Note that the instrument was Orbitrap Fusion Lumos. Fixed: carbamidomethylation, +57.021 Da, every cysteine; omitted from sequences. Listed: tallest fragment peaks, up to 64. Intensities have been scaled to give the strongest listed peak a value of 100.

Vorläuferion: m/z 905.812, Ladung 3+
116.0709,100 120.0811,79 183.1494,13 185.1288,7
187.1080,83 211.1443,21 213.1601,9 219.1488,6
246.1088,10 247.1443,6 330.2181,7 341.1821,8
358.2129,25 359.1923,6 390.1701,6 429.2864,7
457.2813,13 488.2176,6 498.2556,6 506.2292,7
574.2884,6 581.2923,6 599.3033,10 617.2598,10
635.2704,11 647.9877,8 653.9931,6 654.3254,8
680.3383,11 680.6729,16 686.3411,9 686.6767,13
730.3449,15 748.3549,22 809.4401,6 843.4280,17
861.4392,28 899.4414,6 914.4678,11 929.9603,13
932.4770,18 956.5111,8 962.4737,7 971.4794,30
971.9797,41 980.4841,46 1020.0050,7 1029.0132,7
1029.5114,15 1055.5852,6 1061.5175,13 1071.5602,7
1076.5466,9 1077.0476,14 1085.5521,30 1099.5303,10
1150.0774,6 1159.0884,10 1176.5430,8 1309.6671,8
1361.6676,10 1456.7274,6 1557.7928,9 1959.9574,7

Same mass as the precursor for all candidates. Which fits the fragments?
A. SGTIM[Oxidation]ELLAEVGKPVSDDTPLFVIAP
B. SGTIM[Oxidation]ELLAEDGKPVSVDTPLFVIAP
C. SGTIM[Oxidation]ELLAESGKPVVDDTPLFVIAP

B. Matched b and y fragment ions: 16 for A, 19 for B and 16 for C.

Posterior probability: 99%
Assignments:
y1	116.0709
y2	187.1080
imm. F	120.0811
b19++	980.4841
b19-NH3++	971.9797
b21++	1085.5521
b19-H2O++	971.4794
b8	861.4392
internal-PLF	358.2129
b7	748.3549
internal-PL	211.1443
b9	932.4770
b8-H2O	843.4280
b7-H2O	730.3449
b20++ isotope	1029.5114
b21-NH3++	1077.0476
b18++	929.9603
b10	1061.5175
internal-PLFV	457.2813
internal-PL-CO	183.1494
b6	635.2704
b9-H2O	914.4678
b3	246.1088
b22++	1159.0884
b6-H2O	617.2598
internal-PVSVDT	599.3033
b13	1361.6676
b15	1557.7928
b21-H2O++	1076.5466
internal-VI	213.1601
b4-H2O	341.1821
b11	1176.5430
b5	506.2292
b20-H2O++	1020.0050
internal-LA	185.1288
b19	1959.9574
b20++	1029.0132
b22-H2O++	1150.0774
internal-FV-CO	219.1488
internal-IM[Oxidation]E	390.1701
internal-PVSVD	498.2556
b4	359.1923
internal-FV	247.1443
b5-H2O	488.2176